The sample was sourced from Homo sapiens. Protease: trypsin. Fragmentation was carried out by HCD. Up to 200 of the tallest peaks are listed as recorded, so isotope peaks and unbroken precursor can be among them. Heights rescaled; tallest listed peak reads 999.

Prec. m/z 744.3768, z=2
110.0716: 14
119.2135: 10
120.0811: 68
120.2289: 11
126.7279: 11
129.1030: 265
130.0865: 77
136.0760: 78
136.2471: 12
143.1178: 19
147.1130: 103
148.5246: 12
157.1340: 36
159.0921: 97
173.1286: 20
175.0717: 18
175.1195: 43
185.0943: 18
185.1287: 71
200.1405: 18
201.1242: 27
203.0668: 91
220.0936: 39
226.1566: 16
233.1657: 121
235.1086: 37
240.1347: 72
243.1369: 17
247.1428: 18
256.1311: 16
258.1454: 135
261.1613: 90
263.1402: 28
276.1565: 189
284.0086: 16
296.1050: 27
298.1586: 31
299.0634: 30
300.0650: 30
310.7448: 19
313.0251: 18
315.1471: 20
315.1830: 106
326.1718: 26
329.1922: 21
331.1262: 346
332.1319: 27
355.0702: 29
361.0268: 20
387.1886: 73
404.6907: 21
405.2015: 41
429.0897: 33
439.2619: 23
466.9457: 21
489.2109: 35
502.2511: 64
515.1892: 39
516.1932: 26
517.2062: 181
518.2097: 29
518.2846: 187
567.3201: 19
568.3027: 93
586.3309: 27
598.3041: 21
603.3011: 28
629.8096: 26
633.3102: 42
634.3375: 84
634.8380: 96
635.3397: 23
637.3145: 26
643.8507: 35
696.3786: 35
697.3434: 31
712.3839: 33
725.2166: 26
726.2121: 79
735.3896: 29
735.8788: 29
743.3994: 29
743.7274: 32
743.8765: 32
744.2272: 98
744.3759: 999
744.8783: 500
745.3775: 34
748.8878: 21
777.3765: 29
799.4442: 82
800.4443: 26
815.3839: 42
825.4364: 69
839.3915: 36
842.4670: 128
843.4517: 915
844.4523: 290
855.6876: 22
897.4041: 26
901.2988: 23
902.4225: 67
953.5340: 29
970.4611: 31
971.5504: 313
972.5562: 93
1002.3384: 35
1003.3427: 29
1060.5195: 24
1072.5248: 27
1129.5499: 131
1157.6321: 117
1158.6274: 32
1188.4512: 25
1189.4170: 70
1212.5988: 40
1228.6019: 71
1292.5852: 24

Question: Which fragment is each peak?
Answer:
y1-H2O 129.10
y1-NH3 130.09
y1 147.11
Imm-W 159.09
a2 175.07
b2 203.07
internal KP 226.16
internal LE 243.14
y2-H2O 258.15
y2 276.16
internal QW 315.15
internal WK 315.18
internal PLN[Deamidated] 326.17
b3 331.13
b3 isotope 332.13
y3-H2O 387.19
y3 405.20
a4 489.21
b4 517.21
b4 isotope 518.21
y4 518.28
internal PLN[Deamidated]LE 568.30
y5 633.31
y10-H2O++ 634.34
y10-NH3++ 634.84
y10-NH3++ isotope 635.34
internal PLN[Deamidated]LEE 697.34
prec++ 744.38
prec++ isotope 744.88
prec++ 2nd isotope 745.38
y7-H2O 825.44
y7 843.45
y7 isotope 844.45
y8-H2O 953.53
b8 970.46
y8 971.55
y8 isotope 972.56
y9 1157.63
y9 isotope 1158.63
b10 1212.60

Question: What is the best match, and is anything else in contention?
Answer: SDQWKPLN[Deamidated]LEEK - 99%

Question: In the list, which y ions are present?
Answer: y1, y2, y3, y4, y5, y7, y8 and y9.

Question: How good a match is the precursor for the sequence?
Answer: The theoretical m/z is 744.3725, which gives an error of +5.8 ppm.

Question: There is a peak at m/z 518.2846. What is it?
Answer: Identity of m/z 518.2846: y4 - the last 4 residues (LEEK), charge 1+.

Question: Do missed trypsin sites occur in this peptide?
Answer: Missed cleavages: none.